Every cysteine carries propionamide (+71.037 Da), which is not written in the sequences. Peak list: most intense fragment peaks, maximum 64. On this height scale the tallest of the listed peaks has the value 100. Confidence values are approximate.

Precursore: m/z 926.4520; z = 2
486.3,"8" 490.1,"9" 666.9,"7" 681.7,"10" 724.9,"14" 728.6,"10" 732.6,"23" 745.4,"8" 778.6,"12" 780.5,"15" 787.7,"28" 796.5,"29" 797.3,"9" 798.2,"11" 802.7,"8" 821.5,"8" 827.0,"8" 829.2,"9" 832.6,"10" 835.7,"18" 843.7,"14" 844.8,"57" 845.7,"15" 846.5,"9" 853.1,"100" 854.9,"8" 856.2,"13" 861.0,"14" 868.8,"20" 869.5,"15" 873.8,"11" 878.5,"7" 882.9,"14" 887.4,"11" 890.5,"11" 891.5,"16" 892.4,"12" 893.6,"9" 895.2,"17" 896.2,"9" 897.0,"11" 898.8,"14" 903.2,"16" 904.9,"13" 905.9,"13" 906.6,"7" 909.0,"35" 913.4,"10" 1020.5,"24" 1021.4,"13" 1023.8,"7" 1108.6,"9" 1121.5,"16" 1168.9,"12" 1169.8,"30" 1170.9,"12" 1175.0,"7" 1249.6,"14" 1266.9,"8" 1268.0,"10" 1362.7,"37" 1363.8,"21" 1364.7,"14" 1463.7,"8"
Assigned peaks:
490.1: y4
832.6: y7 +TQI
486.3: b4
891.5: b7 +NQY
1020.5: b8 +E
1121.5: b9 +T
1249.6: b10 +Q
1362.7: b11 +I
1463.7: b12 +T
732.6: b12^2
853.1: b14^2 +QI
1021.4: b8 M+1
1363.8: b11 M+1
Match: KDIENQYETQITQIE
Certainty: 99%
Alternative assignments: none close
Chemical formula: C79H126N20O31
Error: -0.2 ppm
Share of listed intensity explained: 30%
Source protein: Keratin, type I cytoskeletal 9 (KRT9, P35527)
Protein positions: 339-353
Protein's organism: Homo sapiens
Neutral mass: 1850.889 Da
Order not fixed by the main ion series: K1-E4, N5-Y7, Q13-I14

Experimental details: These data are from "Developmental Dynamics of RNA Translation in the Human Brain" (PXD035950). The analysed material came from Homo sapiens. Conditions of this sample: material: neurons. Proteins were proteolysed with trypsin. MS instrument: LTQ Orbitrap Velos | fragmentation: CID. Fragment tolerance: 0.5 m/z.